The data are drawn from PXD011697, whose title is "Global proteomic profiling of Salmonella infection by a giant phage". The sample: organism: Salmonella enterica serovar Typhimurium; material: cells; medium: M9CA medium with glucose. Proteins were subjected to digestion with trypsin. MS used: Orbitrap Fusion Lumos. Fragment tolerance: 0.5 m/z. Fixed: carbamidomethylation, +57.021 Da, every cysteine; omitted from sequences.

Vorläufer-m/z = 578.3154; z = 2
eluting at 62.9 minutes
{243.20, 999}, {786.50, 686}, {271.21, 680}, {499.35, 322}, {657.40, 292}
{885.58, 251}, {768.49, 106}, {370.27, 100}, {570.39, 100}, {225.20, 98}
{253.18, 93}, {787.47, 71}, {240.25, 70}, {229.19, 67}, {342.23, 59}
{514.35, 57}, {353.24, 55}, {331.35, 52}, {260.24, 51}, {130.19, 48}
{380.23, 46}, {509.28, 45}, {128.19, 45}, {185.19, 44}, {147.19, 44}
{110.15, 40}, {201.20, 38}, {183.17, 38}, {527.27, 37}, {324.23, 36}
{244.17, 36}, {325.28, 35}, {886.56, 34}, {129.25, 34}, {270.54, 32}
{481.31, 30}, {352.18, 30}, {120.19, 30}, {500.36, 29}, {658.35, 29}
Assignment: [Acetyl]-DLVESAPAALK
Match probability: 50%
Could also be: -
Neutral mass: 1154.616 Da
Fragment annotation:
y(1)	147.19
a(2)	243.20
b(2)-H2O	253.18
y(2)	260.24
b(2)	271.21
y(3)	331.35
a(3)	342.23
b(3)-H2O	352.18
b(3)-NH3	353.24
b(3)	370.27
b(4)-H2O	481.31
y(5) or b(4)	499.35
y(6)	570.39
b(6) or y(7)	657.40
y(8)-H2O	768.49
y(8)	786.50
y(8) iso1	787.47
y(9)	885.58
y(9) iso1	886.56